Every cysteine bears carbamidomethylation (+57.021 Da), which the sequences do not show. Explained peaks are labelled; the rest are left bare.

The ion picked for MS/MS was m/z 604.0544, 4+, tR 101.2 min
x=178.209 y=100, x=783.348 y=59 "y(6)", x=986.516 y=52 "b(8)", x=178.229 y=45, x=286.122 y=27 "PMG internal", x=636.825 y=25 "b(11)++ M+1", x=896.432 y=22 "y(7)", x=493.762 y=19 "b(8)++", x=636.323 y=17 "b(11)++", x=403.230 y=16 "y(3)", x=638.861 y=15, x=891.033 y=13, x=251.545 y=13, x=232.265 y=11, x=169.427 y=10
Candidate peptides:
1. DHWVHVLVPMGFVIGCYLDR, probability 90%
PTMs: only the fixed ones
Molecular formula: C112H165N29O27S2
Matched intensity: 53%
Taxon: Homo sapiens
Measured neutral mass: 2412.188 Da
Order not fixed by the main ion series: D1-V8, P9-G11, F12-V13, G15-Y17, L18-R20

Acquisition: Species sampled: Homo sapiens. Conditions of this sample: strain: HEK293T; material: cells; genotype: mysterin RING finger and RZ finger mutant (H4014N/H4509A) overexpression; extract: K-ε-GG ubiquitin remnant peptide enrichment. The digest was prepared with trypsin. The instrument was Orbitrap Fusion Lumos, and the fragmentation method was HCD.